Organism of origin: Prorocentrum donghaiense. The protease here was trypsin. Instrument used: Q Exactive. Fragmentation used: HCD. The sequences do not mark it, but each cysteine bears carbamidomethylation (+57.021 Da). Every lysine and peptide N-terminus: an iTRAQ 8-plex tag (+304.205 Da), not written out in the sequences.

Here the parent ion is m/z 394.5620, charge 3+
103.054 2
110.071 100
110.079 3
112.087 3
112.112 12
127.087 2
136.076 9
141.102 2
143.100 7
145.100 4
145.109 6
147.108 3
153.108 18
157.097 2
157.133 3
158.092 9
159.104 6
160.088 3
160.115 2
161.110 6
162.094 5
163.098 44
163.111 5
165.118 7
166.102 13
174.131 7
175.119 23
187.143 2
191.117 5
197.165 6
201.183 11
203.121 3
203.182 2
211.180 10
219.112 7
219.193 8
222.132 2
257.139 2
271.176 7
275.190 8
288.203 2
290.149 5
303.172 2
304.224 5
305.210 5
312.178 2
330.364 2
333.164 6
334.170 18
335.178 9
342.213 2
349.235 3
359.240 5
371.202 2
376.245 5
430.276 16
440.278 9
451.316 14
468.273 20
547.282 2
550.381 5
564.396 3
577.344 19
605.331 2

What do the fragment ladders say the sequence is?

For the precursor at m/z 394.5620 in charge state 3+, the neutral mass is 1180.664 Da.

Beginning at water plus a proton (19.018), read the y ions from the C-terminus:
y1 175.119: +156.101 = R
y2 288.203: +113.084 = L/I
y3 359.240: +71.037 = A
y4 430.276: +71.036 = A
y5 577.344: +147.068 = F
From the last y ion to the whole peptide (MH+): 604.33 = perhaps H + Y, or N + W, after taking off the terminal +304.21 (order unknown)

b ladder (N-terminus first), start = proton (1.007):
b1 468.273: +467.266 = Y with the terminal +304.21
b2 605.331: +137.058 = H

The peptide YHFAALR is the match, with a theoretical mass of 1180.666 Da. The ladders do not distinguish L from I.

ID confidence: 99%
Peak assignments: 110.071 immonium H | 112.087 immonium R-NH3 | 136.076 immonium Y | 158.092 y1-NH3 | 175.119 y1 | 191.117 int FA-CO | 219.112 int FA | 271.176 y2-NH3 | 288.203 y2 | 290.149 int FAA | 303.172 b2^2+ | 305.210 whole tag | 342.213 y3-NH3 | 359.240 y3 | 430.276 y4 | 440.278 a1 | 468.273 b1 | 577.344 y5 | 605.331 b2